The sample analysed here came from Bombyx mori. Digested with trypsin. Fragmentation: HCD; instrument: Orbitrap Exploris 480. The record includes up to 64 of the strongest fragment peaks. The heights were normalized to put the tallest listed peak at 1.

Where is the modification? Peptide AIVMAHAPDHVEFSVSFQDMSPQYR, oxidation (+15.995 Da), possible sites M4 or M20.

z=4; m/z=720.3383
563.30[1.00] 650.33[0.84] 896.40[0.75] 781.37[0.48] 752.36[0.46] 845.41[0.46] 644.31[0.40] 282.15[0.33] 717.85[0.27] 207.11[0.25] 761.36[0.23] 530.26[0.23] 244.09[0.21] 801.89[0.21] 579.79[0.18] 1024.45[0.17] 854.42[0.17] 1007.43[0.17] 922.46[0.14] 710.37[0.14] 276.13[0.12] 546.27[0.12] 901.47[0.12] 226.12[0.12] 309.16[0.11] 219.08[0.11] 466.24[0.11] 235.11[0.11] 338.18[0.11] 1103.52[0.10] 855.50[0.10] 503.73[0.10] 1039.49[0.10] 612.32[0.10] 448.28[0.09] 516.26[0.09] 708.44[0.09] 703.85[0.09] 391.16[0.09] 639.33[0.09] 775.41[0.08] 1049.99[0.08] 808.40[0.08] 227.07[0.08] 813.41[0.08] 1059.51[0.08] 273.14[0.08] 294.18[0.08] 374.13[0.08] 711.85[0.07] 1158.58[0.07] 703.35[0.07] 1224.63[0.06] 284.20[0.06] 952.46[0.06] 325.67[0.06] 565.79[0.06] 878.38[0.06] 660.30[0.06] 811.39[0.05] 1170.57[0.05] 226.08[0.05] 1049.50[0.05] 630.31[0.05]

Ion evidence (b12++ at 644.31, y6+ at 781.37 and y7+ at 896.40) fits M4, not M20. The site turns out to be M4: AIVM(ox)AHAPDHVEFSVSFQDMSPQYR.

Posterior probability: 99%
Ions assigned: internal FS-CO (207.11), internal M(ox)A (219.08), internal PQ (226.12), internal FS (235.11), internal QD (244.09), internal FQ (276.13), y4++ (282.15), b3+ (284.20), y5++ (325.67), y2+ (338.18), internal FQD (391.16), y3+ (466.24), y8-H2O++ (503.73), b10++ (530.26), y4-NH3+ (546.27), y4+ (563.30), b11++ (579.79), b6+ (639.33), b12++ (644.31), y5+ (650.33), b7+ (710.37), b13++ (717.85), b14-H2O++ (752.36), b14++ (761.36), y6+ (781.37), b15-H2O++ (801.89), b16-H2O++ (845.41), b16++ (854.42), y7-H2O+ (878.38), y7+ (896.40), y8-NH3+ (1007.43), y8+ (1024.45), b19++ (1049.50), b10+ (1059.51), b11+ (1158.58)